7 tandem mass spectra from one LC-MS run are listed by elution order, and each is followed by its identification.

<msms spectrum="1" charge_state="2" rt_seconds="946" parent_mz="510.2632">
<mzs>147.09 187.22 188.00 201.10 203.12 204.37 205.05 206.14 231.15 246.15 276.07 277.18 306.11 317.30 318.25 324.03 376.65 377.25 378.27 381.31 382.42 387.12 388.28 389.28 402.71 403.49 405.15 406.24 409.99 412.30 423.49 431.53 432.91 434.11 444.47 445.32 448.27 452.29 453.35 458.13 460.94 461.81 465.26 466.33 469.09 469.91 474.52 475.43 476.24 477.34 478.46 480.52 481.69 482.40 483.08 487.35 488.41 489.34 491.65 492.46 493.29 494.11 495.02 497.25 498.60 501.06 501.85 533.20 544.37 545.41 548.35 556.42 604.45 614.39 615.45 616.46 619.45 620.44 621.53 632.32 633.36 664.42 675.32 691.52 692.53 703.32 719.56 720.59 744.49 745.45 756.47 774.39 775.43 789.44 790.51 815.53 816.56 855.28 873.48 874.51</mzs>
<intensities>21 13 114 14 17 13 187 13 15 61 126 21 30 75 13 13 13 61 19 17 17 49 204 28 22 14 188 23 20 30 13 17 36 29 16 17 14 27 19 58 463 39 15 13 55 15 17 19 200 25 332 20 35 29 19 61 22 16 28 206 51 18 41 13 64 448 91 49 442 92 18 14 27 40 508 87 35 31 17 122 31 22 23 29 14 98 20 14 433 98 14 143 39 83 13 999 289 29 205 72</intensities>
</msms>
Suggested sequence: GM[Oxidation]AEAGVAAVK
Conf.: 99%
Modified residues: oxidation on M2
Calculated monoisotopic mass: 1018.5117 Da
Peak annotations: 147.09 [y1], 246.15 [y2], 317.30 [y3], 388.28 [y4], 487.35 [y5], 544.37 [y6], 615.45 [y7], 744.49 [y8], 815.53 [y9], 205.05 [b2], 276.07 [b3], 405.15 [b4], 476.24 [b5], 533.20 [b6], 632.32 [b7], 703.32 [b8], 774.39 [b9], 873.48 [b10], 387.12 [b4-H2O], 458.13 [b5-H2O], 614.39 [b7-H2O], 377.25 [a4], 675.32 [a8], 501.06 [parent-H2O 2+], 389.28 [y4 isotope], 406.24 [b4 isotope], 477.34 [b5 isotope], 488.41 [y5 isotope], 545.41 [y6 isotope], 616.46 [y7 isotope], 633.36 [b7 isotope], 745.45 [y8 isotope], 775.43 [b9 isotope], 816.56 [y9 isotope], 874.51 [b10 isotope]

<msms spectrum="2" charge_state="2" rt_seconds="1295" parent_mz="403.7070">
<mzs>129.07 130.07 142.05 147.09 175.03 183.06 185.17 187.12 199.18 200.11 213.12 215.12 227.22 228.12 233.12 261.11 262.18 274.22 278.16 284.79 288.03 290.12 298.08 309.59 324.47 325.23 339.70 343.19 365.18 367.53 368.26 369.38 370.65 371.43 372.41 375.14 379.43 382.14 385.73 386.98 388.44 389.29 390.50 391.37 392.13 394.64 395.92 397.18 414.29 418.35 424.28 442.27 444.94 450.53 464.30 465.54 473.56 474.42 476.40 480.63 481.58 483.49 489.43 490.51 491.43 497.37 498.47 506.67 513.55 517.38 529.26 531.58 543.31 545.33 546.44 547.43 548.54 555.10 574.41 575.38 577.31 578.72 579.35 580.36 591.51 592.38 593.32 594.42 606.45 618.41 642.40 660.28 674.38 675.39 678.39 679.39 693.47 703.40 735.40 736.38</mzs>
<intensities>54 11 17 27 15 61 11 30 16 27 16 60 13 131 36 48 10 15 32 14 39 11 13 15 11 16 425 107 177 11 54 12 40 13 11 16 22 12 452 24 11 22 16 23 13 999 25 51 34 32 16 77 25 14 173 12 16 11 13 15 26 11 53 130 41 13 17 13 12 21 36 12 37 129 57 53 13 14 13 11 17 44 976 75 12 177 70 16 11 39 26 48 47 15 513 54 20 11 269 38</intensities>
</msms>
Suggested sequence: AGVDVSMK
Conf.: 99%
Modified residues: none
Calculated monoisotopic mass: 805.4004 Da
Peak annotations: 147.09 [y1], 278.16 [y2], 365.18 [y3], 464.30 [y4], 579.35 [y5], 678.39 [y6], 339.70 [y6 2+], 735.40 [y7], 368.26 [y7 2+], 129.07 [b2], 228.12 [b3], 343.19 [b4], 442.27 [b5], 529.26 [b6], 261.11 [y2-NH3], 642.40 [b7-H2O], 200.11 [a3], 414.29 [a5], 394.64 [parent-H2O 2+], 580.36 [y5 isotope], 679.39 [y6 isotope], 736.38 [y7 isotope]

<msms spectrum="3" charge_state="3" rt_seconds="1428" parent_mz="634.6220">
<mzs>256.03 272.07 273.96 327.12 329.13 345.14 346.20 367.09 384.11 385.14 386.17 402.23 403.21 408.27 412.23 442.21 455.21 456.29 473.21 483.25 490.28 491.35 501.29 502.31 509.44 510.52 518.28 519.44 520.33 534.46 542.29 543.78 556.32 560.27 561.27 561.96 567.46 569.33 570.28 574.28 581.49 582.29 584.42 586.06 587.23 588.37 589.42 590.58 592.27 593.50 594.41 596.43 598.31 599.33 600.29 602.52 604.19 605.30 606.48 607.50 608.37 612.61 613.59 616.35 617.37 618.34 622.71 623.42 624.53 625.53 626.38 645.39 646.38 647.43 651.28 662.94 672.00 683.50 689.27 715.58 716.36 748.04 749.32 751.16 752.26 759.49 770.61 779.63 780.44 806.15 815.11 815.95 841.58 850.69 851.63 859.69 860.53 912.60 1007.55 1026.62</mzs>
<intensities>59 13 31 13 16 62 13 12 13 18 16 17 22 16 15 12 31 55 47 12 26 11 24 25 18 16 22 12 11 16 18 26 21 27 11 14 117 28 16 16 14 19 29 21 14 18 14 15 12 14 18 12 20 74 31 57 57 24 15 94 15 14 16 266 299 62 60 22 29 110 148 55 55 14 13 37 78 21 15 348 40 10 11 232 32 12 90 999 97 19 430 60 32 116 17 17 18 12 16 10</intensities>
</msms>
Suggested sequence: DSAAGASEPVGHADTEM[Oxidation]IK
Conf.: 98%
Modified residues: oxidation on M17
Calculated monoisotopic mass: 1900.8473 Da
Peak annotations: 607.50 [y11 2+], 672.00 [y12 2+], 715.58 [y13 2+], 751.16 [y14 2+], 779.63 [y15 2+], 815.11 [y16 2+], 850.69 [y17 2+], 273.96 [b3], 345.14 [b4], 473.21 [b6], 560.27 [b7], 518.28 [y4-H2O], 770.61 [y15-H2O 2+], 256.03 [b3-H2O], 455.21 [b6-H2O], 567.46 [y17 3+ or b13-NH3 2+], 561.27 [b7 isotope]

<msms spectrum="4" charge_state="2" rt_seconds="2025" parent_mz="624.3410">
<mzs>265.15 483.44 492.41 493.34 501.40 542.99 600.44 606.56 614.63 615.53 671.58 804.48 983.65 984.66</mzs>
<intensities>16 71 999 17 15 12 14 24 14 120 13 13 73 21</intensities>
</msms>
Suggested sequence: YTPGGTAVVNLR
Conf.: 90%
Modified residues: none
Calculated monoisotopic mass: 1246.6670 Da
Peak annotations: 501.40 [y4], 600.44 [y5], 983.65 [y10], 492.41 [y10 2+], 265.15 [b2], 615.53 [parent-H2O 2+], 984.66 [y10 isotope]

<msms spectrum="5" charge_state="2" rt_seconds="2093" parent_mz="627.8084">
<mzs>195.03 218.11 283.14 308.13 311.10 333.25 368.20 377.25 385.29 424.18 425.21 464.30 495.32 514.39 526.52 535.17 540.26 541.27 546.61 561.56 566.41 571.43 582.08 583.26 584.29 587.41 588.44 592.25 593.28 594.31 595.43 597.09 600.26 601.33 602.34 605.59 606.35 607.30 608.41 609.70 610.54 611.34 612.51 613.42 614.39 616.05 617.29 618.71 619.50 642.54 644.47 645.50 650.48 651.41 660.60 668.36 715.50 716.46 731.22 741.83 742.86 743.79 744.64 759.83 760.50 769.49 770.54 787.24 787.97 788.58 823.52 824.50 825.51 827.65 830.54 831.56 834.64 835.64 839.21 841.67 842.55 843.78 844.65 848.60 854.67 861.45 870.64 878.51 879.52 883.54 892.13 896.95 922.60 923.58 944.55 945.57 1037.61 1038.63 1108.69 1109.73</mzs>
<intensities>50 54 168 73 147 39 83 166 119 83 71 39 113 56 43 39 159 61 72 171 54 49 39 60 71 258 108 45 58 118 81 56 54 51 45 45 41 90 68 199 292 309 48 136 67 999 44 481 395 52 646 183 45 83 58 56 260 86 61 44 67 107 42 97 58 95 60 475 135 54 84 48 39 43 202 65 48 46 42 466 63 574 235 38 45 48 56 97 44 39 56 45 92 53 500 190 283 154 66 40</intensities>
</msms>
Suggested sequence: YFNDAGPITTR
Conf.: 99%
Modified residues: none
Calculated monoisotopic mass: 1253.6041 Da
Peak annotations: 377.25 [y3], 587.41 [y5], 644.47 [y6], 715.50 [y7], 830.54 [y8], 944.55 [y9], 311.10 [b2], 540.26 [b4], 611.34 [b5], 668.36 [b6], 878.51 [b8], 593.28 [b5-H2O], 594.31 [b5-NH3], 861.45 [b8-NH3], 283.14 [a2], 618.71 [parent-H2O 2+], 541.27 [b4 isotope], 588.44 [y5 isotope], 612.51 [b5 isotope], 645.50 [y6 isotope], 716.46 [y7 isotope], 831.56 [y8 isotope], 879.52 [b8 isotope], 945.57 [y9 isotope]

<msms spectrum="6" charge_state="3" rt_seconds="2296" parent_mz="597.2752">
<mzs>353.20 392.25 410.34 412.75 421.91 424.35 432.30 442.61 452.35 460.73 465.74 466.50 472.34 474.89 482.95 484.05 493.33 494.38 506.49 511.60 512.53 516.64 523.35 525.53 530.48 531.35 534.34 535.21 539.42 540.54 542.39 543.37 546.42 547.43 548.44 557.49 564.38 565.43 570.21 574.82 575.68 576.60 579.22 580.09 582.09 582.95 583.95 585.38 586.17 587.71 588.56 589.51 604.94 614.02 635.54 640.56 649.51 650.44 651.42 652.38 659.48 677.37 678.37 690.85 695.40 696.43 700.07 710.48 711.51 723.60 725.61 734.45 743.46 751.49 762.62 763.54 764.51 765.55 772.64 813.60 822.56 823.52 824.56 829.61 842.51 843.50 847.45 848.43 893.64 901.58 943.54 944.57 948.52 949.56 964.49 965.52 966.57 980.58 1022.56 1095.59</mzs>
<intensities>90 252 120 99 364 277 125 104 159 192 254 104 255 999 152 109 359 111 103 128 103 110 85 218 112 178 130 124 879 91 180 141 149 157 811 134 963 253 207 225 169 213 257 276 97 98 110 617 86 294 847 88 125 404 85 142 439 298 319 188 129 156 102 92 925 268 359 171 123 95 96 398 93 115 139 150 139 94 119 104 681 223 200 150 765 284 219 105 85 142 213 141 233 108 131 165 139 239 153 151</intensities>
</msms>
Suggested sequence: ADREDM[Oxidation]ITFMATSGTK
Conf.: 99%
Modified residues: oxidation on M6
Calculated monoisotopic mass: 1788.8022 Da
Peak annotations: 392.25 [y4], 493.33 [y5], 564.38 [y6], 695.40 [y7], 842.51 [y8], 421.91 [y8 2+], 943.54 [y9], 734.45 [b6], 847.45 [b7], 948.52 [b8], 474.89 [b8 2+], 1095.59 [b9], 548.44 [b9 2+], 614.02 [b10 2+], 649.51 [b11 2+], 700.07 [b12 2+], 743.46 [b13 2+], 822.56 [b15 2+], 546.42 [y6-H2O], 677.37 [y7-H2O], 539.42 [b9-H2O 2+], 472.34 [b4 or y9 2+], 494.38 [y5 isotope], 565.43 [y6 isotope], 696.43 [y7 isotope], 843.50 [y8 isotope], 848.43 [b7 isotope], 944.57 [y9 isotope], 949.56 [b8 isotope]

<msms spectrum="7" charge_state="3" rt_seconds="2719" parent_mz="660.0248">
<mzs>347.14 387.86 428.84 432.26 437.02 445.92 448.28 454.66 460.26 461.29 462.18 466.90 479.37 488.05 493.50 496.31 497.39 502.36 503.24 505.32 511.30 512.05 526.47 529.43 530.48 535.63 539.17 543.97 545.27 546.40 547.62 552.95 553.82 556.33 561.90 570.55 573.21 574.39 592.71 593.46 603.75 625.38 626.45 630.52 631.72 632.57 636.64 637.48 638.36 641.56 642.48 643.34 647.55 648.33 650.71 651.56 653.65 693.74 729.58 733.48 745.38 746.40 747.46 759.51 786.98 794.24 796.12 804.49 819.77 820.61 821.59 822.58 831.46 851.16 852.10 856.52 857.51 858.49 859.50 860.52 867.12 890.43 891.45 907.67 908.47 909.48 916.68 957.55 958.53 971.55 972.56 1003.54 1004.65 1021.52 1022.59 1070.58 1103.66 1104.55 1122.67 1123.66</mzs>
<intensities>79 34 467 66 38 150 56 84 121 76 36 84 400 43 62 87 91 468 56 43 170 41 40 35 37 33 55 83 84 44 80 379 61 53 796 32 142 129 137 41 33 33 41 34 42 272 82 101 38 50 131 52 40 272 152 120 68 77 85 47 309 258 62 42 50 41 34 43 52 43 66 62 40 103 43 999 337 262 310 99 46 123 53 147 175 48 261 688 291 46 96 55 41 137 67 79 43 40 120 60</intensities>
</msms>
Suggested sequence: AIHNSINASITPEELAAVK
Conf.: 99%
Modified residues: none
Calculated monoisotopic mass: 1977.0531 Da
Peak annotations: 759.51 [y7], 856.52 [y8], 428.84 [y8 2+], 957.55 [y9], 479.37 [y9 2+], 1070.58 [y10], 908.47 [b9], 454.66 [b9 2+], 1021.52 [b10], 511.30 [b10 2+], 1122.67 [b11], 561.90 [b11 2+], 916.68 [b18 2+], 890.43 [b9-H2O], 445.92 [b9-H2O 2+], 502.36 [b10-H2O 2+], 552.95 [b11-H2O 2+], 907.67 [b18-H2O 2+], 636.64 [y18 3+ or b6], 857.51 [y8 isotope], 891.45 [b9-H2O isotope], 909.48 [b9 isotope], 958.53 [y9 isotope], 1022.59 [b10 isotope], 1123.66 [b11 isotope]

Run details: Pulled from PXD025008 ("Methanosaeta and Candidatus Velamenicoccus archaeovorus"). Conditions of this sample: run type: fraction series; organism: Methanosaeta and Candidatus Velamenicoccus archaeovorus (enrichment culture); material: cells; medium: methanogenic medium with limonene as carbon source; fraction: gel slice 10. Protein cleavage by trypsin. Measured on LTQ Orbitrap Velos (CID). Expect fragment mass errors of up to 0.5 m/z.